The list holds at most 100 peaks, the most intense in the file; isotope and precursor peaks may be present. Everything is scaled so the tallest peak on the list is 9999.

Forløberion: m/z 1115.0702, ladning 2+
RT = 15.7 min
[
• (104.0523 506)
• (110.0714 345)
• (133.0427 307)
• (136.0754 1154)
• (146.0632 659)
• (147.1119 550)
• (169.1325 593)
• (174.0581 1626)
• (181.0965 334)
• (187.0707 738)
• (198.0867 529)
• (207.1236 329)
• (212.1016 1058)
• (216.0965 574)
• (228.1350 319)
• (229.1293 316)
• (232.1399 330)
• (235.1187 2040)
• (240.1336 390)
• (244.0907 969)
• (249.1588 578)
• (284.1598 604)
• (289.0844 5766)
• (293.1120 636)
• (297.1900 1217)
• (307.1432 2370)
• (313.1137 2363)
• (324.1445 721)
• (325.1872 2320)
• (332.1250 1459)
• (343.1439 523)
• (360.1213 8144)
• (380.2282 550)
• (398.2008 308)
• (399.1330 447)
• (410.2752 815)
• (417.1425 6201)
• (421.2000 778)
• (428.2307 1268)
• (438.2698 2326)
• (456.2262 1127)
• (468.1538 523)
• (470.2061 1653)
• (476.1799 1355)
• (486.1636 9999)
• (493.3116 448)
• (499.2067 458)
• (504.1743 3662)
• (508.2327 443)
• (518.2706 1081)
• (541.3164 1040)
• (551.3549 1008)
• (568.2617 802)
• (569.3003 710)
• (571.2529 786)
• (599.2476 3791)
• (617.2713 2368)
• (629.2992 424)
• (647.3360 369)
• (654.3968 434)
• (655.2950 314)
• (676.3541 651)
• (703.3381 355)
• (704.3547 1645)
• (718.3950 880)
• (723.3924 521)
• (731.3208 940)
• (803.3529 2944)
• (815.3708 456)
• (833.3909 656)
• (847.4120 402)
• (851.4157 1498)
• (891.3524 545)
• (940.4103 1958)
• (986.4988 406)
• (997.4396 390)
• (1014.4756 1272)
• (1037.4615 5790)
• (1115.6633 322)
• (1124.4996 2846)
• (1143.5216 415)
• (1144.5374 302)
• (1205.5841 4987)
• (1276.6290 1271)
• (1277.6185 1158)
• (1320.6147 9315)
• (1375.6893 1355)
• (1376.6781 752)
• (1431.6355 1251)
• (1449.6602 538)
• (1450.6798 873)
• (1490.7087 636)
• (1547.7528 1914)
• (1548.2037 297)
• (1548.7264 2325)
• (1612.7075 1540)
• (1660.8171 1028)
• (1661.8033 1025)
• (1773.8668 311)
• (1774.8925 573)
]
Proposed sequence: MPGGLLLGDVAPNFEANTTVGR
Estimated probability: 90%
Next best: none close
Mods: none
Elemental formula: C97H157N27O31S
Theoretical neutral mass: 2228.1260 Da
Precursor error: -0.0 ppm
Share of listed intensity explained: 13%
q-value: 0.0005
Measured neutral mass: 2228.126 Da
Peak labels: y2 = 232.14, y6 = 647.34, y7 = 718.40, y8 = 847.41, y11 = 1205.58, y12 = 1276.63, y13 = 1375.69, y14 = 1490.71, y15 = 1547.75, y16 = 1660.82, b4 = 343.14, b5 = 456.23, b6 = 569.30, a5 = 428.23, a6 = 541.32, imm(M) = 104.05

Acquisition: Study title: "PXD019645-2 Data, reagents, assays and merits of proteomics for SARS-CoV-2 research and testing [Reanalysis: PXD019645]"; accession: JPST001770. The protein sample was treated with trypsin for digestion. Mass spectrometer used: Orbitrap Fusion Lumos.